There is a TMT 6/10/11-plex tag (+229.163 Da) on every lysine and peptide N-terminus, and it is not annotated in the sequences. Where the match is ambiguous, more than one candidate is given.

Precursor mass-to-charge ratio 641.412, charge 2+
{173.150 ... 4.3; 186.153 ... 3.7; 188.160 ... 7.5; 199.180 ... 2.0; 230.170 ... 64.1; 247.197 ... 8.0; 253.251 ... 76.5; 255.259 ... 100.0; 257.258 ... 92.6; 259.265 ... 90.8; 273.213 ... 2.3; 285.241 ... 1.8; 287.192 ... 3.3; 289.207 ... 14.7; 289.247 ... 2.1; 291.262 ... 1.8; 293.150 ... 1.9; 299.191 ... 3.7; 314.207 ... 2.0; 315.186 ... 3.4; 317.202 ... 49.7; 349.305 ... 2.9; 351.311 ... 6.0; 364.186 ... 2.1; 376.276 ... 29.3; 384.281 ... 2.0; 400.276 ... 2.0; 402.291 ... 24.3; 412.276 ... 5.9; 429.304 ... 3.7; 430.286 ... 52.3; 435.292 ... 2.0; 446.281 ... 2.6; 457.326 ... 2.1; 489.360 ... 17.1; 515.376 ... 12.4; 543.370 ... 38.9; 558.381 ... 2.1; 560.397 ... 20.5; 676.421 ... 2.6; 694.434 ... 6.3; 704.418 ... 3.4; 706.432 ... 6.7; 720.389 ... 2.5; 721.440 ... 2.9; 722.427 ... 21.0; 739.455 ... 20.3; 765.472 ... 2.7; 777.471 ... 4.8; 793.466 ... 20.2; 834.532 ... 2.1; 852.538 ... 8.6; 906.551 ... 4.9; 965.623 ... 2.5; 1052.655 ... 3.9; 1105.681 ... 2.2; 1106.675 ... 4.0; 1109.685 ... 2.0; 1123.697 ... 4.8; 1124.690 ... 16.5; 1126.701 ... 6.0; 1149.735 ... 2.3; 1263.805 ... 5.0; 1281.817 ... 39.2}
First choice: SLLYSIK
ID confidence: leaning, 75%
Not ruled out: something else (doubtful, 25%)
Peak labels:
tag ion	230.170
a1	289.207
b1	317.202
LYS internal	364.186
y1	376.276
a2	402.291
b2-H2O	412.276
b2	430.286
y2	489.360
a3	515.376
b3	543.370
y3-H2O	558.381
b4	706.432
y4-H2O	721.440
y4-NH3	722.427
y4	739.455
a5	765.472
b5	793.466
y5-H2O	834.532
y5	852.538
b6	906.551
y6	965.623
parent	1281.817

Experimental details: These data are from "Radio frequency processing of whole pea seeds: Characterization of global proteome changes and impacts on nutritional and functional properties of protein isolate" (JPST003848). The sample originates from Lathyrus oleraceus subsp. oleraceus. Recorded for this sample: material: seed protein isolate. Peptides were produced with trypsin as the protease. The data come from Q Exactive.